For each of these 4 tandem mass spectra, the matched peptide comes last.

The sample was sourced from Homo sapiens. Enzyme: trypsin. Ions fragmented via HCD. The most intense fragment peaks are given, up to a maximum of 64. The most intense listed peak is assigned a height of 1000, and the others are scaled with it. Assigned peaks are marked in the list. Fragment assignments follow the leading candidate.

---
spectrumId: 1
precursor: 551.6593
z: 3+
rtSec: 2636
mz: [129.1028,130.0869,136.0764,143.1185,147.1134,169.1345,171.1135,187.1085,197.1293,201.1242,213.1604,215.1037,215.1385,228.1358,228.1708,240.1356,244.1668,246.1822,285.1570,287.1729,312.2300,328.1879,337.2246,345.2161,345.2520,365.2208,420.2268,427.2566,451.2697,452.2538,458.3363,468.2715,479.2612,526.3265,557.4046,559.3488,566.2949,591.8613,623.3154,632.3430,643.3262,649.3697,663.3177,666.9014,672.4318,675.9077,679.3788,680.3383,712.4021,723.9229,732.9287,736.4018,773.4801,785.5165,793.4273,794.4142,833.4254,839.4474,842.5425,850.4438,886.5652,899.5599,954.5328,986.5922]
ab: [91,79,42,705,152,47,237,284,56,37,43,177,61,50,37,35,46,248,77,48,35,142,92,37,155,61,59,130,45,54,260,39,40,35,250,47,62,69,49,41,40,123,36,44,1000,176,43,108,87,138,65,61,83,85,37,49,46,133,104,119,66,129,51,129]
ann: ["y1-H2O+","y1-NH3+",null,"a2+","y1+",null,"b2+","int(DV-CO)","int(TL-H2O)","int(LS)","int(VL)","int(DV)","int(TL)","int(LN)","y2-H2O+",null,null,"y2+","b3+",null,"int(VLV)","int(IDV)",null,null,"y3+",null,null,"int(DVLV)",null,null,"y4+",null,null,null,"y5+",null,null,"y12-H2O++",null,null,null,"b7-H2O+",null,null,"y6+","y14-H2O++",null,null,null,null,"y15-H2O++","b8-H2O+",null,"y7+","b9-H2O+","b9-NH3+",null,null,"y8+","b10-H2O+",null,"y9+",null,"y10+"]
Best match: GLNPATLSGGIDVLVVK
Confidence in the match: confident, 99%

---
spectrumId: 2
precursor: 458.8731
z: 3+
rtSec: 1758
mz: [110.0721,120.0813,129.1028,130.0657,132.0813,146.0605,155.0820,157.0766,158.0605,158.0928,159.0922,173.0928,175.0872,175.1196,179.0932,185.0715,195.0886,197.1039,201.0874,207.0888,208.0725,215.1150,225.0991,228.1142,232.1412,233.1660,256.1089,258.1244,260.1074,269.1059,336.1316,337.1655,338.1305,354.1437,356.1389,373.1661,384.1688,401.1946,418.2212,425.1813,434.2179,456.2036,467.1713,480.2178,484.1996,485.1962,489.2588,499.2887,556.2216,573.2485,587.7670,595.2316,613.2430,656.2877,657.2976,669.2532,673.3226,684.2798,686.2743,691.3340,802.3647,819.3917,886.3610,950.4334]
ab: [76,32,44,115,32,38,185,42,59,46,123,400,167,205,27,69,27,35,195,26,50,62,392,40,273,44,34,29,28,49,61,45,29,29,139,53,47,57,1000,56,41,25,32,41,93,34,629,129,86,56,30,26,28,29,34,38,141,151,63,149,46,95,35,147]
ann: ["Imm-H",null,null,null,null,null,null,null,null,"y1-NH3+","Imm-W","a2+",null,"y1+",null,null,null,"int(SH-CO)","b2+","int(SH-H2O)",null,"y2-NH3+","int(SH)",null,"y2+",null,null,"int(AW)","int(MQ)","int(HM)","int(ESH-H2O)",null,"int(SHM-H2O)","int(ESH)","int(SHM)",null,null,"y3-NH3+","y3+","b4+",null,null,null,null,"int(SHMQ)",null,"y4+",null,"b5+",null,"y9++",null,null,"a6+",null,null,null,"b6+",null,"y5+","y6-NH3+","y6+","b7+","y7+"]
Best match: AESHMQW(ox)AWGR
Confidence in the match: confident, 99%

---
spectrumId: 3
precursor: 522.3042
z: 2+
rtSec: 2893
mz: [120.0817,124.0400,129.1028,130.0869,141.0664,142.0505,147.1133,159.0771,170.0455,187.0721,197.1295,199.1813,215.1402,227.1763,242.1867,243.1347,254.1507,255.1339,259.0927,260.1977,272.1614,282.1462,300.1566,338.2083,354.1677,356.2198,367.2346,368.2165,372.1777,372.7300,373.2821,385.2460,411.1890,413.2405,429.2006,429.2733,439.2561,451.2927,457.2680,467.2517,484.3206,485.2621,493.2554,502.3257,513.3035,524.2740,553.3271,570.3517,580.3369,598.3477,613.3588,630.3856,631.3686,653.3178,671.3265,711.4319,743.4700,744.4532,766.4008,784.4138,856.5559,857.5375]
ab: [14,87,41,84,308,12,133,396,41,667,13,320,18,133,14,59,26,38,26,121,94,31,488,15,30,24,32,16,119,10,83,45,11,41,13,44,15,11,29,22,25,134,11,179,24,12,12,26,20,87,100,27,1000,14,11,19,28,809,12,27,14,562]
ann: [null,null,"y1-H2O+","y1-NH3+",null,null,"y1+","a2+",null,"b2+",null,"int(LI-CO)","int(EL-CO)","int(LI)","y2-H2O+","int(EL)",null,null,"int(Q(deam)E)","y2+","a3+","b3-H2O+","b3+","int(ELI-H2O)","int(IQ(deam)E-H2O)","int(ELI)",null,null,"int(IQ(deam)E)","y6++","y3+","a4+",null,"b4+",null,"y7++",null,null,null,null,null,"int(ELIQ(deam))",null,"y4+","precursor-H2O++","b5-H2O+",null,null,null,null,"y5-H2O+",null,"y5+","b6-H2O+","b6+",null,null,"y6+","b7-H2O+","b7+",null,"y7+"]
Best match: GELIQ(deam)ELIK
Confidence in the match: confident, 99%

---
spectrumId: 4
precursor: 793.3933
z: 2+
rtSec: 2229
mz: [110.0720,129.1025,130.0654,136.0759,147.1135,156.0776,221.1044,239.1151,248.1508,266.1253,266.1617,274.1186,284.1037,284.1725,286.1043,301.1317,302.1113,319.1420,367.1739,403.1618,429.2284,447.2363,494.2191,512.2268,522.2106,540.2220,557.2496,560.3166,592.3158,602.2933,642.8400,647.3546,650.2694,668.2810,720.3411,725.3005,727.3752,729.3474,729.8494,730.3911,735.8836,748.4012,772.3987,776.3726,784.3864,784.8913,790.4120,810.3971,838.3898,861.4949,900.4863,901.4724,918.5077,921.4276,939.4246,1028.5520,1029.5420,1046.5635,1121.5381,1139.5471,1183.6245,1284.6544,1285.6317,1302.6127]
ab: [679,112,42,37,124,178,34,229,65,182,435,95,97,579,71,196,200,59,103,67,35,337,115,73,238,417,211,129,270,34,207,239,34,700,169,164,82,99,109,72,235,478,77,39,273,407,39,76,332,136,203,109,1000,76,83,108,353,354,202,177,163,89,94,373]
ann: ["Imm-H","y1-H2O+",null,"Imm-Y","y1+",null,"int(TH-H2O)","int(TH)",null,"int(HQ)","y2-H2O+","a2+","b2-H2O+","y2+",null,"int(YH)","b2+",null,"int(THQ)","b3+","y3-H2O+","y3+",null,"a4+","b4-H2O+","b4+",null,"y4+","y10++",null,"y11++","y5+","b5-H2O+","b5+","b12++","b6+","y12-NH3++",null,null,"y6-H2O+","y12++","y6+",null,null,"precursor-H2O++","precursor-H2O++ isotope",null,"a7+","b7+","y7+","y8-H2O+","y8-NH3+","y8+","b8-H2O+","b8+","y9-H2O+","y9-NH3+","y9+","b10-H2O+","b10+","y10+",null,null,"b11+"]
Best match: DWTHQGITSLYHK
Confidence in the match: confident, 99%